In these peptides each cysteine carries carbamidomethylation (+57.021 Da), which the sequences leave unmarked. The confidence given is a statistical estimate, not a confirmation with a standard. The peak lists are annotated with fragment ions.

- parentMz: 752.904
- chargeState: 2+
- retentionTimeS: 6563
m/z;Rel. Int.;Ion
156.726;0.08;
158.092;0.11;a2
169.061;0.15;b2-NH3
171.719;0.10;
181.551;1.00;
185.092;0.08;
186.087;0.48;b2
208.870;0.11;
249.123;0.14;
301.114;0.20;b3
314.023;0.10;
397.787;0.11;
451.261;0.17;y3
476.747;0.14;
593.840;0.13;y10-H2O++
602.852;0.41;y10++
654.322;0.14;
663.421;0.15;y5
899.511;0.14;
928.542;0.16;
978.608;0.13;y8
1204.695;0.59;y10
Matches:
- NADPETTLLVYLR, probability 0.90
Modified residues: none; Calculated mass: 1503.7933 Da; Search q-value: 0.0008; Protein: Xanthine dehydrogenase/oxidase (Xdh, Q00519); Precursor neutral mass: 1503.793 Da; Order not shown by the fragments: N1-A2, P4-E5, T6-L8, L9-V10, Y11-R13

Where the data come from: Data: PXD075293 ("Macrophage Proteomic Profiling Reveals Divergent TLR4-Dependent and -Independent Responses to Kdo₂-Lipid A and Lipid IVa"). Source organism: Mus musculus. Recorded for this sample: strain: immortalized bone-marrow-derived macrophages (iBMDM); material: cells; genotype: wild type; treatment: Pam3CSK4 priming then transfected Kdo2-lipid A (double stimulation); time: 6 h priming then 24 h transfection. Proteolysis: trypsin. Spectra were recorded on LTQ Orbitrap Elite using HCD fragmentation.